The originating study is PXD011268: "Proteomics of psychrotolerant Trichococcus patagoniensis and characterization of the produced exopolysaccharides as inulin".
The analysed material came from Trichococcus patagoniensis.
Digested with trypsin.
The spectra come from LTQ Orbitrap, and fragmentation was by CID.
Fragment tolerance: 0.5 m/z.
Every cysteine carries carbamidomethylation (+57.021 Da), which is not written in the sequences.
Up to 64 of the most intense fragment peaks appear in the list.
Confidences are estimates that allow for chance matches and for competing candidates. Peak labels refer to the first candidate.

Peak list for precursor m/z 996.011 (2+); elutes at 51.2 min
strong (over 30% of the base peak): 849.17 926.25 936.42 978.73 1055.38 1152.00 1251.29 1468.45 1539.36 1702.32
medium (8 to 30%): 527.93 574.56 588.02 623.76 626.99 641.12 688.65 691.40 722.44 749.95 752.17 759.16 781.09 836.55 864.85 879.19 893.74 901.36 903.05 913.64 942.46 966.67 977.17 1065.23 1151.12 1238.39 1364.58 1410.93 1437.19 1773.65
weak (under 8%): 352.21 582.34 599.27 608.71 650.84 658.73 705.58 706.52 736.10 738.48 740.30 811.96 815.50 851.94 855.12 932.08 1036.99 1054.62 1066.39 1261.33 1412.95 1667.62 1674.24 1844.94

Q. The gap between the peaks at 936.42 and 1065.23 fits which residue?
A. Gap: 128.81 | Match: glutamate (E) | Residue mass: 129.04

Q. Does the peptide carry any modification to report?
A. No, there is none to report.

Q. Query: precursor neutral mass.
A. Subtract 1.00728 from the m/z and multiply the result by 2: 1990.007 Da.

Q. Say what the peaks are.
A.
y7 749.95
y8 +E 879.19
y9 +G 936.42
y10 +E 1065.23
y12 +DA 1251.29
y13 +L 1364.58
b5 626.99
b6 +L 740.30
b7 +D 855.12
b8 +A 926.25
b9 +E 1055.38
b13 1468.45
b14 +A 1539.36
b16 +YA 1773.65
a5 599.27
y10 13C 1066.39

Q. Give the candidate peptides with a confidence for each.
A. LWVDLLDAEGENIAYAAK
Estimated confidence: very high

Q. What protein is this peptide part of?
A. Beta-galactosidase (C8U37_11660, A0A2T5IG11), residues 200 to 217.

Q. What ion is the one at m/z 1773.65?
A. The m/z 1773.65 peak is b16, meaning the first 16 residues (LWVDLLDAEGENIAYA), charge 1+.

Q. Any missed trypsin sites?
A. Missed cleavages: none.

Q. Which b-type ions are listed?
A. b5, b6, b7, b8, b9, b13, b14 and b16.